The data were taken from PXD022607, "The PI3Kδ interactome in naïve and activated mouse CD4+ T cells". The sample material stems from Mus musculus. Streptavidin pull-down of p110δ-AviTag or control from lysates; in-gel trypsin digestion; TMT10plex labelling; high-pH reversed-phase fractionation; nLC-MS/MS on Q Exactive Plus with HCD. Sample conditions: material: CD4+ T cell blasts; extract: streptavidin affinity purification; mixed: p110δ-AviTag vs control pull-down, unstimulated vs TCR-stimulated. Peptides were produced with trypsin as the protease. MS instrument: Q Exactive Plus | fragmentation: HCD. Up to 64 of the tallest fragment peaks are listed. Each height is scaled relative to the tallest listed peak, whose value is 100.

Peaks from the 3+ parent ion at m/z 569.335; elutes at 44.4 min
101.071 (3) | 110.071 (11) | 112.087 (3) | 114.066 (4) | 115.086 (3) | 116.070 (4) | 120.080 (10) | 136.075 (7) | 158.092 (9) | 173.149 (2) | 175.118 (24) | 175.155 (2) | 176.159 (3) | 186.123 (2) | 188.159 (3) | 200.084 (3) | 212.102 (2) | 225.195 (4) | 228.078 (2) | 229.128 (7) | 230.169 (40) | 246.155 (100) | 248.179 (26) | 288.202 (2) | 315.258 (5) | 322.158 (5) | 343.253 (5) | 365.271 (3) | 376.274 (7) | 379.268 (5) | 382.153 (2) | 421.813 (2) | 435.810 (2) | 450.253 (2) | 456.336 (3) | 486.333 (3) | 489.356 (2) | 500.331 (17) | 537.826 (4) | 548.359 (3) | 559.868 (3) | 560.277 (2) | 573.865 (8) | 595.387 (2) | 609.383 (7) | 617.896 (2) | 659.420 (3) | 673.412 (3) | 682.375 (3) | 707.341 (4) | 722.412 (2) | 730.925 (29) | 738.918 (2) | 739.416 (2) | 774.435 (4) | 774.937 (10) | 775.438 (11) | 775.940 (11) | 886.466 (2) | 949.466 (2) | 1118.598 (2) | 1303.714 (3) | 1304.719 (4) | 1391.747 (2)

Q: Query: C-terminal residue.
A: Arginine (R).

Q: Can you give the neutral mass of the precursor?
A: 1704.983 Da [(m/z − 1.00728) × 3].

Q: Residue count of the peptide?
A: A total of 11 residues.

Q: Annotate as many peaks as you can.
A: [(101.07, "imm. Q"), (112.09, "imm. R-NH3"), (120.08, "imm. F"), (158.09, "y1-NH3"), (175.12, "y1"), (229.13, "y2-NH3"), (230.17, "whole tag"), (246.16, "y2"), (315.26, "a1"), (343.25, "b1"), (379.27, "b3^2+"), (435.81, "b4^2+"), (500.33, "b5^2+"), (560.28, "y5"), (573.87, "b6^2+"), (609.38, "b7^2+"), (673.41, "b8^2+"), (682.38, "y10^2+"), (707.34, "y6"), (722.41, "b9-NH3^2+"), (730.93, "b9^2+"), (949.47, "y8")]

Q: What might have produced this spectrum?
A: (tmt)-LGK(tmt)LEFAQDAR, 99%

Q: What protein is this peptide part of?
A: [F-actin]-monooxygenase MICAL1 (Mical1, Q8VDP3), residues 346 to 356.

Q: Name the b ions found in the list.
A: b1, b3, b4, b5, b6, b7, b8 and b9.

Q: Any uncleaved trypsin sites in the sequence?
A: Missed cleavages: 1; C-terminal to K3.

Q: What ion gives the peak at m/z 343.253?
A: Identity of m/z 343.253: b1 - the first residue (L), charge 1+.